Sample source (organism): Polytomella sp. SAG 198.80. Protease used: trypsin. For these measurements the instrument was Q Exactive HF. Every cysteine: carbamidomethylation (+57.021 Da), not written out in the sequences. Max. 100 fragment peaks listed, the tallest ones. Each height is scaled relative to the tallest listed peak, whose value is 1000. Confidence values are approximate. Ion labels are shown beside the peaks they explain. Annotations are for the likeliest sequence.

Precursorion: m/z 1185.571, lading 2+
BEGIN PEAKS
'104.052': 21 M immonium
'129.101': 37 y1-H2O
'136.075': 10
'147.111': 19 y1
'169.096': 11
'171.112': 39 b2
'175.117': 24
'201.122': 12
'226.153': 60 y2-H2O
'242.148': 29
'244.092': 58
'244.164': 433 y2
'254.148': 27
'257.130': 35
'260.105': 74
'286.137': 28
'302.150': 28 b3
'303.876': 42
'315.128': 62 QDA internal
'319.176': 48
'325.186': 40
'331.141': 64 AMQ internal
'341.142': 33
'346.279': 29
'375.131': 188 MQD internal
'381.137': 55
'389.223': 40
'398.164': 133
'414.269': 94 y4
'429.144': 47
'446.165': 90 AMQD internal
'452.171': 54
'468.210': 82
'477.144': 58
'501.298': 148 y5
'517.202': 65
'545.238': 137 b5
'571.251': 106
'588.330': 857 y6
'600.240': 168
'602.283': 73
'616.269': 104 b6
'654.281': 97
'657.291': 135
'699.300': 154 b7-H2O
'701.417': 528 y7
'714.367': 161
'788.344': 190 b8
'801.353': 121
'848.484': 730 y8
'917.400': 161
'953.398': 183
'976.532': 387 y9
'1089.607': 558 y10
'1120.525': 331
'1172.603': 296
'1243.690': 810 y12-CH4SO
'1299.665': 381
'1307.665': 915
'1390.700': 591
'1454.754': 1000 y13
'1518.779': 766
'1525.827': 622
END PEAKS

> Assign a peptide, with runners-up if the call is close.
1. VAMQDATAQM[Oxidation]AM[Oxidation]LQFISSGLPK (confidence 99%)

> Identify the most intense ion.
You are looking at y13 at m/z 1454.754, which corresponds to the last 13 residues (MAMLQFISSGLPK), charge 1+.

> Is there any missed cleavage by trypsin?
It has none.

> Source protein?
Aconitase/3-isopropylmalate dehydratase large subunit alpha/beta/alpha domain-containing protein (PPAR00522_LOCUS18566, A0A7S0YM73, Polytomella parva), residues 99 to 120 (shared; other genes: 1).